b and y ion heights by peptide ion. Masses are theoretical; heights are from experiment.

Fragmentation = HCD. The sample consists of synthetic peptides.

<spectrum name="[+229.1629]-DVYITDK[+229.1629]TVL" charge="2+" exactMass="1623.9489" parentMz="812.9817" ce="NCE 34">
<mass>231.170 345.197 444.266 607.329 647.376 689.476 697.900 720.413 747.434 804.503 821.461 905.551 936.488 1018.635 1181.698 1280.766</mass>
<height>6 100 51 63 31 56 44 32 35 21 11 24 44 15 14 8</height>
<ion>"y(2)" "b(1)" "b(2)" "b(3)" "b(7)^2" "y(4)" "b(8)^2" "b(4)" "b(9)^2" "y(5)" "b(5)" "y(6)" "b(6)" "y(7)" "y(8)" "y(9)"</ion>
</spectrum>

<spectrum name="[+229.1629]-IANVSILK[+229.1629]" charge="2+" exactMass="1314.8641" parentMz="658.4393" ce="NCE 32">
<mass>343.254 376.276 414.291 489.360 528.334 602.444 627.403 689.476 714.435 788.544 827.519 902.587 940.603 973.624</mass>
<height>75 64 40 47 50 23 47 79 34 27 38 41 36 100</height>
<ion>"b(1)" "y(1)" "b(2)" "y(2)" "b(3)" "y(3)" "b(4)" "y(4)" "b(5)" "y(5)" "b(6)" "y(6)" "b(7)" "y(7)"</ion>
</spectrum>

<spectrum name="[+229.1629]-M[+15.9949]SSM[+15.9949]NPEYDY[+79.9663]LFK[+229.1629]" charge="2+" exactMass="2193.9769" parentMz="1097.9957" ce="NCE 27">
<mass>376.276 377.206 464.238 523.344 551.270 636.428 698.305 749.347 812.348 879.458 994.485 1038.443 1157.548 1201.507 1316.534 1383.644 1497.686 1731.754 1818.786 1819.716</mass>
<height>100 45 17 41 18 17 16 14 80 89 35 23 33 10 42 81 22 9 8 17</height>
<ion>"y(1)" "b(1)" "b(2)" "y(2)" "b(3)" "y(3)" "b(4)" "y(9)^2" "b(5)" "y(4)" "y(5)" "b(7)" "y(6)" "b(8)" "b(9)" "y(8)" "y(9)" "y(11)" "y(12)" "b(12)"</ion>
</spectrum>

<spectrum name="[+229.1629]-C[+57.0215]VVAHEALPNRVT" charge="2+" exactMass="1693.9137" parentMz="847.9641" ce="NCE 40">
<mass>110.071 375.235 390.201 450.251 463.242 489.269 498.760 555.302 586.331 588.338 659.375 699.415 738.901 770.452 796.434 899.495 925.476 996.513 1036.553 1107.591 1109.598 1206.650 1305.727</mass>
<height>23 7 100 17 50 52 35 5 30 64 65 7 12 26 19 9 28 22 12 16 10 16 9</height>
<ion>"imm H" "y(3)" "b(1)" "y(8)^2" "b(6)^2" "b(2)" "b(7)^2" "b(8)^2" "y(5)" "b(3)" "b(4)" "y(6)" "b(11)^2" "y(7)" "b(5)" "y(8)" "b(6)" "b(7)" "y(9)" "y(10)" "b(8)" "b(9)" "y(12)"</ion>
</spectrum>

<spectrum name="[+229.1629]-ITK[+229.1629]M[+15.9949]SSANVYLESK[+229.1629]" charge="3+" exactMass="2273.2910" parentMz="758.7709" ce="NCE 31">
<mass>343.254 376.276 401.284 444.302 463.308 474.801 518.317 561.833 592.350 597.352 654.373 703.908 705.434 785.439 801.560 841.981 868.498 906.503 916.005 950.018 966.529 967.566 1081.609 1152.646 1193.696 1239.678 1307.739 1326.710 1406.808 1569.871</mass>
<height>13 17 7 4 55 6 4 12 68 13 71 80 67 59 2 30 100 24 3 8 16 20 17 11 3 10 3 4 3 2</height>
<ion>"b(1)" "y(1)" "b(3)^2" "b(2)" "y(2)" "b(4)^2" "b(5)^2" "b(6)^2" "y(3)" "b(7)^2" "b(8)^2" "b(9)^2" "y(4)" "b(10)^2" "b(3)" "b(11)^2" "y(5)" "b(12)^2" "y(12)^2" "b(13)^2" "y(13)^2" "y(6)" "y(7)" "y(8)" "b(7)" "y(9)" "b(8)" "y(10)" "b(9)" "b(10)"</ion>
</spectrum>

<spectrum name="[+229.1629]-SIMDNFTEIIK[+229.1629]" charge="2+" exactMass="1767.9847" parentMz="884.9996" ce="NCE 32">
<mass>317.202 376.276 430.286 489.360 561.327 602.444 676.354 731.486 790.397 832.534 937.465 979.603 1038.513 1093.646 1167.555 1208.672 1280.639 1339.713 1393.724 1452.797</mass>
<height>39 91 39 50 26 35 100 18 23 30 24 16 12 56 43 19 36 25 26 10</height>
<ion>"b(1)" "y(1)" "b(2)" "y(2)" "b(3)" "y(3)" "b(4)" "y(4)" "b(5)" "y(5)" "b(6)" "y(6)" "b(7)" "y(7)" "b(8)" "y(8)" "b(9)" "y(9)" "b(10)" "y(10)"</ion>
</spectrum>

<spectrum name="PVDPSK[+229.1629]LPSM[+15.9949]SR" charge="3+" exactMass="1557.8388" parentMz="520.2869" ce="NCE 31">
<mass>175.119 197.128 297.139 312.155 427.253 483.795 532.310 575.837 593.271 624.353 681.866 706.355 731.400</mass>
<height>6 21 2 35 5 10 3 5 18 100 62 3 18</height>
<ion>"y(1)" "b(2)" "y(5)^2" "b(3)" "b(6)^2" "b(7)^2" "y(7)^2" "b(9)^2" "y(5)" "y(9)^2" "y(10)^2" "y(6)" "y(11)^2"</ion>
</spectrum>

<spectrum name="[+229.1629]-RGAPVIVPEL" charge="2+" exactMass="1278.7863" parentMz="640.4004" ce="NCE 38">
<mass>132.102 261.145 355.729 358.197 386.271 412.271 457.266 461.805 510.332 514.330 574.853 710.451 823.535 922.604</mass>
<height>3 10 21 100 5 47 6 24 3 3 1 17 32 23</height>
<ion>"y(1)" "y(2)" "b(5)^2" "y(3)" "b(1)" "b(6)^2" "y(4)" "b(7)^2" "b(8)^2" "b(3)" "b(9)^2" "b(5)" "b(6)" "b(7)"</ion>
</spectrum>

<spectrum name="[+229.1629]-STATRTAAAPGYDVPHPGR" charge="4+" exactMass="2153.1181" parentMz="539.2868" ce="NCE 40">
<mass>175.119 232.140 233.630 282.156 317.202 329.193 373.722 424.245 459.764 466.252 489.287 495.283 530.801 563.305 579.327 590.335 607.838 662.373 689.370 746.883 777.400 782.903 796.418 989.558 997.485 1060.595 1214.669 1492.759</mass>
<height>21 3 10 12 2 63 4 1 3 16 2 16 42 62 5 2 46 7 11 100 5 1 3 2 2 7 2 1</height>
<ion>"y(1)" "y(2)" "y(4)^2" "y(5)^2" "b(1)" "y(3)" "b(5)^2" "b(6)^2" "b(7)^2" "y(4)" "b(3)" "b(8)^2" "b(9)^2" "y(5)" "b(10)^2" "b(4)" "b(11)^2" "y(6)" "b(12)^2" "b(13)^2" "y(7)" "y(15)^2" "b(14)^2" "b(8)" "y(9)" "b(9)" "b(11)" "b(13)"</ion>
</spectrum>